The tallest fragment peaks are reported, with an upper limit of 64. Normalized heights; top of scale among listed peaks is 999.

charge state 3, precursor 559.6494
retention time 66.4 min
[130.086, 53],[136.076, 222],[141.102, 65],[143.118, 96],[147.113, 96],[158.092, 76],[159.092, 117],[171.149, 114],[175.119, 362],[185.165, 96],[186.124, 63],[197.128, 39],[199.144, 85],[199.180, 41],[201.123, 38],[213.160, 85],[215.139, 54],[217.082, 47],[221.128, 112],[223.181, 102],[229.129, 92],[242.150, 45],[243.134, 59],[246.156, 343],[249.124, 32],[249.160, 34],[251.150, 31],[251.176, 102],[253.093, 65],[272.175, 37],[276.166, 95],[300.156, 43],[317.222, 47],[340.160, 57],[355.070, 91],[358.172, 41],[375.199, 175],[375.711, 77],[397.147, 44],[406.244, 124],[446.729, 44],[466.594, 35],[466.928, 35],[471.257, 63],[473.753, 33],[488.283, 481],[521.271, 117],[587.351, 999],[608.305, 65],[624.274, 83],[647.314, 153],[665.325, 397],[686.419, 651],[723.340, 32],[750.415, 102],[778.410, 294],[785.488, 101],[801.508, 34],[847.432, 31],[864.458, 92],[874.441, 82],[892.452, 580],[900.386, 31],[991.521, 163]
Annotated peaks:
- 175.119: y1 +R
- 246.156: y2 +A
- 375.199: y3 +E
- 488.283: y4 +L
- 587.351: y5 +V
- 686.419: y6 +V
- 785.488: y7 +V
- 406.244: b3 +[Acetyl]-LLH
- 521.271: b4 +D
- 608.305: b5 +S
- 665.325: b6 +G
- 778.410: b7 +L
- 892.452: b8 +N
- 446.729: b8++
- 991.521: b9 +V
- 158.092: y1-NH3
- 229.129: y2-NH3
- 358.172: y3-NH3
- 471.257: y4-NH3
- 251.176: b2-H2O
- 647.314: b6-H2O
- 874.441: b8-H2O
- 750.415: a7
- 864.458: a8
- 171.149: int(VV-CO)
- 185.165: int(VL-CO)
- 199.144: int(VV)
- 213.160: int(VL)
- 215.139: int(LE-CO)
- 243.134: int(LE)
- 251.150: int(LH)
- 253.093: int(HD)
- 397.147: int(HDSG)
Peptide call: [Acetyl]-LLHDSGLNVVVLEAR (99%)
Modifications: acetylation on the N-terminus
Calculated mass: 1675.9257 Da
Precursor error: +0.4 ppm
Source protein: Amine oxidase [flavin-containing] B (MAOB, P27338)
Location: 22-36
Taxon: Homo sapiens
Neutral mass: 1675.926 Da

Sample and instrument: Organism(s): Homo sapiens. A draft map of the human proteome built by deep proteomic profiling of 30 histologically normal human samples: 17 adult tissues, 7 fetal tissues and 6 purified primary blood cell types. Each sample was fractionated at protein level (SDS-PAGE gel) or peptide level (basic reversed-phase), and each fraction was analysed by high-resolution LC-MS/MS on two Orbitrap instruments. The sample: clinical group: histologically normal; time: fetal; material: heart; extract: SDS-PAGE gel protein fractionation; method: gel fractionation, LTQ Orbitrap Velos; fraction: 14. Cleaved with trypsin. Fragmentation technique: HCD.